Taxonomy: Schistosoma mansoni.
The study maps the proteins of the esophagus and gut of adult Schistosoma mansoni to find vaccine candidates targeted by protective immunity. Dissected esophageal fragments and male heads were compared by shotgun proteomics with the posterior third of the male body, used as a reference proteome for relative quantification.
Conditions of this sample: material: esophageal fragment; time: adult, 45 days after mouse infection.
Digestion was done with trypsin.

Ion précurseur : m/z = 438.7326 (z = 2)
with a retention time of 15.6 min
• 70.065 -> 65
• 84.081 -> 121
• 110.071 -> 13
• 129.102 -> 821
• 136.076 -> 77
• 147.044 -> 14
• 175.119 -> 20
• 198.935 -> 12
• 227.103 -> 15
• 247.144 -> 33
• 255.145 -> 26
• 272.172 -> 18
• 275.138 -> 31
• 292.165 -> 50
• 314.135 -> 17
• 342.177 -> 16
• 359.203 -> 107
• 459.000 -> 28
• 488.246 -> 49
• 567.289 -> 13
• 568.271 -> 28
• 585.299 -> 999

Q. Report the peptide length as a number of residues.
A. The peptide is 7 residues long.

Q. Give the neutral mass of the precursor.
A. Applying (m/z − 1.00728) × 2 yields 875.451 Da.

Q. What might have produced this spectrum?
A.
- YKPESPR 99%

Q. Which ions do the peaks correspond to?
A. 585.299 y5, 84.081 imm K-NH3, 359.203 y3, 136.076 imm Y, 70.065 imm P, 292.165 b2, 488.246 y4, 275.138 b2-NH3, 568.271 y5-NH3, 255.145 y2-NH3, 175.119 y1, 272.172 y2, 314.135 internal PES, 342.177 y3-NH3, 227.103 internal PE, 567.289 y5-H2O

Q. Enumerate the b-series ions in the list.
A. b2.

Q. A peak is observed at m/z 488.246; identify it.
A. m/z 488.246 is y4: the last 4 residues (ESPR), charge 1+.

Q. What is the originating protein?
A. transketolase (A0A5K4F1T0), residues 50 to 56 (other genes whose proteins hold it: 1).